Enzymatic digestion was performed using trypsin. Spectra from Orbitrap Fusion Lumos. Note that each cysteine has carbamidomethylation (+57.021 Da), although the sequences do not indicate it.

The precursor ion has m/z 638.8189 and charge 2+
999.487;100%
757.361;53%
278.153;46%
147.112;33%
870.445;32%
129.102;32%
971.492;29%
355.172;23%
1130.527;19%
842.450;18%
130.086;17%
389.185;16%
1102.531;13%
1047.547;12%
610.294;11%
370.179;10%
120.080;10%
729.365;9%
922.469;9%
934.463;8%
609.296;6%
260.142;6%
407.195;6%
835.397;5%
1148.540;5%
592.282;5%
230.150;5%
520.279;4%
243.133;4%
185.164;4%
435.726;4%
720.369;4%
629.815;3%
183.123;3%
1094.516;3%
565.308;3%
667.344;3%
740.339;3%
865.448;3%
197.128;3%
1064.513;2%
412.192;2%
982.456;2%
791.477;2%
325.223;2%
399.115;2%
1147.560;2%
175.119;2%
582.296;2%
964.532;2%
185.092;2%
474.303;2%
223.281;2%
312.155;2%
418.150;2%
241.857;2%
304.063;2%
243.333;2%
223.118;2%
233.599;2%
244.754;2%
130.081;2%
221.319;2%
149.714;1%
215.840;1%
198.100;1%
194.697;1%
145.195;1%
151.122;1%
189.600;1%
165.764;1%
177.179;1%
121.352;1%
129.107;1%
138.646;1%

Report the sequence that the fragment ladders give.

The precursor ion (m/z 638.8189, charge 2+) has a neutral mass of 1275.623 Da.

y-ion ladder, read starting at the C-terminus, from H2O plus a proton (19.018):
y1 147.112: +128.094 = K
y2 278.153: +131.041 = M
y3 407.195: +129.042 = E
y4 520.279: +113.084 = L/I
y5 667.344: +147.065 = F
y7 865.448: +198.104 = a gap consistent with P + T
y8 922.469: +57.021 = G
y10 1094.516: +172.047 = a gap consistent with D + G
Spacing between the final y ion and MH+: 182.11 = R with the terminal +26.02

Here is the b series, read from the N-terminus and starting from a proton (1.007):
b1 183.123: +182.116 = R with the terminal +26.02
b3 355.172: +172.049 = a gap consistent with D + G
b4 412.192: +57.020 = G
b6 610.294: +198.102 = a gap consistent with P + T
b7 757.361: +147.067 = F
b8 870.445: +113.084 = L/I
b9 999.487: +129.042 = E
b10 1130.527: +131.040 = M
How far from the last b ion to MH+ minus water? 128.09 = K

These singly charged ions give only part of the sequence: (+26)-R[172.049 Da]G[198.102 Da]FLEMK. Mass does not tell L from I, so L stands for either.

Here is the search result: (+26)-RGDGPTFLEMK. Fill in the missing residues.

The gap of 172.049 is GD, calculated 172.048.
The gap of 198.102 is PT, calculated 198.100.
Total: 1275.628 Da calculated, 1275.623 Da from the precursor.

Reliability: strong, 85%
Marked peaks: imm. F at 120.080; y1-H2O at 129.102; y1-NH3 at 130.086; y1 at 147.112; b1 at 183.123; b2-NH3 at 223.118; internal LE at 243.133; y2-H2O at 260.142; y2 at 278.153; b3 at 355.172; b7-H2O²⁺ at 370.179; y3-H2O at 389.185; y3 at 407.195; b4 at 412.192; b8²⁺ at 435.726; y4 at 520.279; a6 at 582.296; b6-H2O at 592.282; b6 at 610.294; precursor-H2O²⁺ at 629.815; y5 at 667.344; a7 at 729.365; b7-NH3 at 740.339; b7 at 757.361; a8 at 842.450; y7 at 865.448; b8 at 870.445; y8 at 922.469; a9 at 971.492; b9-NH3 at 982.456; b9 at 999.487; y10 at 1094.516; a10 at 1102.531; b10 at 1130.527